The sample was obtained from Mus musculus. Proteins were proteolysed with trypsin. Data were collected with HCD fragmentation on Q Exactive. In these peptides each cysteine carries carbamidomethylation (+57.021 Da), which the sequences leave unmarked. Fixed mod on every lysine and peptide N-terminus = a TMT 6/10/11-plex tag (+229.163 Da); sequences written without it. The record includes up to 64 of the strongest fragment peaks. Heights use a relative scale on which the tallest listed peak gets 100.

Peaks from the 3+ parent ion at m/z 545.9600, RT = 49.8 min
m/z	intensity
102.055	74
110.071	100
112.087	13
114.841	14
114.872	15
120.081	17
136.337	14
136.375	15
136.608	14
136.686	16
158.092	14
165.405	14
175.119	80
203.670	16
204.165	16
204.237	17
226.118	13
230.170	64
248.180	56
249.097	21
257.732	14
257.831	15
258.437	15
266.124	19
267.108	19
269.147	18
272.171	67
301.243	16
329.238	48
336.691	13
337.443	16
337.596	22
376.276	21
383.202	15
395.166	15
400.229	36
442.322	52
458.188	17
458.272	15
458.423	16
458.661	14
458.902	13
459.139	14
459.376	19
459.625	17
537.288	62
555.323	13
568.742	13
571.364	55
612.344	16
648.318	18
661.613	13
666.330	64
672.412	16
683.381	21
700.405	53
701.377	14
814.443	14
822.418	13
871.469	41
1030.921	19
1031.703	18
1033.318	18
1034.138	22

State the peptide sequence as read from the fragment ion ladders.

A precursor at m/z 545.9600 with charge 3+ means a neutral mass of 1634.858 Da.

y series, read from the C-terminus, beginning at water plus a proton (19.018):
y1 175.119: +156.101 = R
y2 272.171: +97.052 = P
y3 400.229: +128.058 = Q
y4 537.288: +137.059 = H
y5 666.330: +129.042 = E
y? 822.418: +156.088 = a gap (could be R, or G + V, in either order)
What is left from the last y ion to MH+: 813.45 = a gap of unknown composition

b series (read from the N-terminus; start 1.007, a proton):
b1 329.238: +328.231 = V with the terminal +229.16
b2 442.322: +113.084 = L/I
b3 571.364: +129.042 = E
b4 700.405: +129.041 = E
b5 814.443: +114.038 = N
b6 871.469: +57.026 = G

Between the cleavages of b 871.469 and y 666.330, by the precursor mass: 99.07 = V

With a calculated mass of 1634.858 Da, VLEENGVEHQPR is the matched peptide. Note that the steps do not separate L from I.

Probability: 99%
Explained peaks:
  102.055 imm E
  110.071 imm H
  112.087 imm R-NH3
  158.092 y1-NH3
  175.119 y1
  226.118 QP internal
  230.170 whole tag
  249.097 EH-H2O internal
  266.124 HQ internal
  267.108 EH internal
  269.147 y4²⁺
  272.171 y2
  301.243 a1
  329.238 b1
  383.202 y6²⁺
  395.166 EHQ internal
  400.229 y3
  442.322 b2
  537.288 y4
  571.364 b3
  648.318 y5-H2O
  666.330 y5
  672.412 a4
  700.405 b4
  814.443 b5
  822.418 y7
  871.469 b6